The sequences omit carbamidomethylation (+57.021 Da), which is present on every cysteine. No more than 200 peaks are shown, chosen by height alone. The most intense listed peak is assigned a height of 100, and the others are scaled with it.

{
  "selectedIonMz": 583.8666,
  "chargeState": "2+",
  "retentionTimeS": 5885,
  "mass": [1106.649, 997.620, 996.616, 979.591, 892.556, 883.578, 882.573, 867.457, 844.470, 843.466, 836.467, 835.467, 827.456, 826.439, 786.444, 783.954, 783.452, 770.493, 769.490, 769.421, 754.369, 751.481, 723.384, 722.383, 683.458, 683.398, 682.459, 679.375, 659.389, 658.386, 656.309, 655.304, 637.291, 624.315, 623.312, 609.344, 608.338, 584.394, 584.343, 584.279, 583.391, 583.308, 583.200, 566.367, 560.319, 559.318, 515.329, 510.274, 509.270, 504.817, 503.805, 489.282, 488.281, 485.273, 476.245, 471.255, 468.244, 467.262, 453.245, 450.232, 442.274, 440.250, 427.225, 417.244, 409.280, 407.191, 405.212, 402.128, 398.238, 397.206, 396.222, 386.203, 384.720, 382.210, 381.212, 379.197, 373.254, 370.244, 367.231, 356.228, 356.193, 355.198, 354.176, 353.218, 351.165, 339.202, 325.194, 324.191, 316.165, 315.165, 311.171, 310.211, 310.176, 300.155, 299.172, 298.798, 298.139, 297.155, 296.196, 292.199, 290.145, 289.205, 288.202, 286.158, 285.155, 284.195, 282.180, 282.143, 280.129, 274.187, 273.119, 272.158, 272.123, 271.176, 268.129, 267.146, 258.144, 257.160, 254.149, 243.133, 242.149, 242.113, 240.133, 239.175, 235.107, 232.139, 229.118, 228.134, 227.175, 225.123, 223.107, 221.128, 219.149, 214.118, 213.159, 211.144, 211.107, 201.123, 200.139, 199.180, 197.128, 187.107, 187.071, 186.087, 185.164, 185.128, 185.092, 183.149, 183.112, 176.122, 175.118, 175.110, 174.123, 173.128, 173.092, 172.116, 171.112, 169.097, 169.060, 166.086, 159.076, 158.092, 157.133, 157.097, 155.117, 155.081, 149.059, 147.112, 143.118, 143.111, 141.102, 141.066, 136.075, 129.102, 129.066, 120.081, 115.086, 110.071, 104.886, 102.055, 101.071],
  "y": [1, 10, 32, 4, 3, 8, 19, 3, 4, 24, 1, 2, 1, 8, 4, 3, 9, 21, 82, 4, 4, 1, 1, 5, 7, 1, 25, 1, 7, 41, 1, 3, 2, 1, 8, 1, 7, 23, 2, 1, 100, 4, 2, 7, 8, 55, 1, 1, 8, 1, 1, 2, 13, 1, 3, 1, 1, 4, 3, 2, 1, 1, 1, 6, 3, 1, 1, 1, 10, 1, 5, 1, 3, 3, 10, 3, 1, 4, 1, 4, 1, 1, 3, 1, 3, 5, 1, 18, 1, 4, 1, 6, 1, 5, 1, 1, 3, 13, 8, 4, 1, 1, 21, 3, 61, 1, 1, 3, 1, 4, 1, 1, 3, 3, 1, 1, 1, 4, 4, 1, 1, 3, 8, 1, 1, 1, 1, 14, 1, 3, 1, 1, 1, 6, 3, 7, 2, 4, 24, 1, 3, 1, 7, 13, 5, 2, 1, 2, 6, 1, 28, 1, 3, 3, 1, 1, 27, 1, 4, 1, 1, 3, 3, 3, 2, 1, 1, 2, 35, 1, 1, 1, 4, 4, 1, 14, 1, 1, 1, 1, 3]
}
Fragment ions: 175.118 y1 +R, 274.187 y2 +V, 373.254 y3 +V, 292.199 y5++ +PL, 682.459 y6 +V, 769.490 y7 +S, 882.573 y8 +L, 996.616 y9 +N, 171.112 b2 +AV, 285.155 b3 +N, 398.238 b4 +L, 485.273 b5 +S, 158.092 y1-NH3, 356.228 y3-NH3, 566.367 y5-NH3, 751.481 y7-H2O, 979.591 y9-NH3, 267.146 b3-H2O, 268.129 b3-NH3, 381.212 b4-NH3, 467.262 b5-H2O, 468.244 b5-NH3, 143.118 a2, 257.160 a3, 370.244 a4, 169.097 internal SV-H2O, 173.128 internal LS-CO, 183.112 internal LS-H2O, 183.149 internal PL-CO, 185.164 internal LV-CO, 187.107 internal SV, 197.128 internal VP, 200.139 internal NL-CO, 201.123 internal LS, 211.144 internal PL, 213.159 internal LV, 214.118 internal VN, 228.134 internal NL, 297.155 internal NLS-H2O, 310.211 internal VPL, 315.165 internal NLS, 409.280 internal VPLV, 172.116 b2 M+1, 176.122 y1 M+1, 286.158 b3 M+1, 316.165 internal NLS M+1, 683.458 y6 M+1, 770.493 y7 M+1, 883.578 y8 M+1, 997.620 y9 M+1
Candidate sequences:
#1 AVNLSVPLVVR (secure)
Theoretical neutral mass: 1165.7183 Da
Intensity explained: 46%
Bonds covered: 8 of 10
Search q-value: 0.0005
Observed mass: 1165.719 Da

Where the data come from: The proteins underwent trypsin digestion. Data were collected on Q Exactive HF.